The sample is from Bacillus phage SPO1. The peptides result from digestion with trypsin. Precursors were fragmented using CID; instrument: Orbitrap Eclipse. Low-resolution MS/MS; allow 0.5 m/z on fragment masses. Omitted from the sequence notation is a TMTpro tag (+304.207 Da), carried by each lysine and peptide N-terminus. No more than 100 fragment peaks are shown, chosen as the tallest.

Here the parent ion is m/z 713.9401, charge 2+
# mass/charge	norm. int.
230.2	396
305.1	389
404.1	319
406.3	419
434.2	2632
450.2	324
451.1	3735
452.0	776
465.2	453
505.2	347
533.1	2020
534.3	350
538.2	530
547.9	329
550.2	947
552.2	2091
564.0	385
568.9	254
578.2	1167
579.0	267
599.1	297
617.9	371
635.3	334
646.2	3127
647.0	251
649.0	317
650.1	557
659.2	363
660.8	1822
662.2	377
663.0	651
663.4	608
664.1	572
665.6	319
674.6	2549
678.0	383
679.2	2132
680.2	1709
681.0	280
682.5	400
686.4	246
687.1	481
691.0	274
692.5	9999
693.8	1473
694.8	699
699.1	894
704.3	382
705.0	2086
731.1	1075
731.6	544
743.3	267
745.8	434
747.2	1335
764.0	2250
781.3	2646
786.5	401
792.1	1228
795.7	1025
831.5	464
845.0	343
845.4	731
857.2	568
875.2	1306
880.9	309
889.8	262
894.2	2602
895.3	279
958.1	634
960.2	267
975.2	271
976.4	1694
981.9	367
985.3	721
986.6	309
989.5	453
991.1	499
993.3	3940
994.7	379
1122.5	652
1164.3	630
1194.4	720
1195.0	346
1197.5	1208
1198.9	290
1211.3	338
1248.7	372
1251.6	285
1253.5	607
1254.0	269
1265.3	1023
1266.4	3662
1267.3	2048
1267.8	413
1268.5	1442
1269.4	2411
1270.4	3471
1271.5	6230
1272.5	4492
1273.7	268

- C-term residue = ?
  Lysine (K)

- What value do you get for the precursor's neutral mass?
  It comes to 1425.866 Da, via (m/z − 1.00728) × 2.

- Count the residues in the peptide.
  Residues: 7.

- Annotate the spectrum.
  451.1 -> y1 | 552.2 -> y2 | 680.2 -> y3 | 781.3 -> y4 | 894.2 -> y5 | 993.3 -> y6 | 533.1 -> b2 | 646.2 -> b3 | 747.2 -> b4 | 976.4 -> b6 | 662.2 -> y3-18 | 857.2 -> b5-18 | 434.2 -> b1 or y1-17 | 705.0 -> precursor-18(2+) | 452.0 -> y1 iso1 | 647.0 -> b3 iso1 | 681.0 -> y3 iso1 | 895.3 -> y5 iso1

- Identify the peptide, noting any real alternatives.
  EVLTQTK (confidence 99%)

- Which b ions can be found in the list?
  b2, b3, b4 and b6.